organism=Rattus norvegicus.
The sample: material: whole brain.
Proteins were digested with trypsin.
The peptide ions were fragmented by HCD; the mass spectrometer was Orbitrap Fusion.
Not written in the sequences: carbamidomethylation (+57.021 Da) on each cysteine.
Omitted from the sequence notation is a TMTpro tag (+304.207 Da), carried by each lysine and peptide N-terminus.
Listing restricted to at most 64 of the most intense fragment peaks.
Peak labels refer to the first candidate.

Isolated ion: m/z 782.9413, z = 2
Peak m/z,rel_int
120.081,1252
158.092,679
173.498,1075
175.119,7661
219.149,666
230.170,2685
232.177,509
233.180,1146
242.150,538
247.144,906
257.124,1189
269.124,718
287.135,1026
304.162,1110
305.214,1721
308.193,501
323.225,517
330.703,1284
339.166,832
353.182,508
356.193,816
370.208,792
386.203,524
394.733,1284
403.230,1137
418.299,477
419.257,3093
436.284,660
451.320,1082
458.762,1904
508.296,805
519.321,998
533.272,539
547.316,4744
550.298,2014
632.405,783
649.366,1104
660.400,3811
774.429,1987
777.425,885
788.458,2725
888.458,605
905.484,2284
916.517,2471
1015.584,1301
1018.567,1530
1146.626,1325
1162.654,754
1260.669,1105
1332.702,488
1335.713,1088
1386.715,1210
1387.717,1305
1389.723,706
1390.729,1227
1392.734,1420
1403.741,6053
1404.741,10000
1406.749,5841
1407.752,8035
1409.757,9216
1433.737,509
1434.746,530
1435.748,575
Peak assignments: 175.119 [y(1) +R], 304.162 [y(2) +E], 403.230 [y(3) +V], 550.298 [y(4) +F], 649.366 [y(5) +V], 777.425 [y(6) +Q], 905.484 [y(7) +Q], 1018.567 [y(8) +I], 1146.626 [y(9) +Q], 419.257 [b(1) +N], 547.316 [b(2) +Q], 660.400 [b(3) +I], 788.458 [b(4) +Q], 916.517 [b(5) +Q], 1015.584 [b(6) +V], 1162.654 [b(7) +F], 158.092 [y(1)-NH3], 287.135 [y(2)-NH3], 386.203 [y(3)-NH3], 533.272 [y(4)-NH3], 888.458 [y(7)-NH3], 519.321 [a(2)], 632.405 [a(3)], 774.429 [parent-NH3++], 356.193 [int. QQV], 370.208 [int. QIQ], 120.081 [F immonium], 305.214 [intact tag]
What it could be:
#1 NQIQQVFVER (secure)
Mods: only the fixed ones; Chemical formula: C63[13C]7H114N18[15N]2O20; Theoretical neutral mass: 1563.8694 Da; Precursor error: -0.9 ppm; Share of listed intensity explained: 42%; Neutral mass: 1563.868 Da; Order taken from the database: none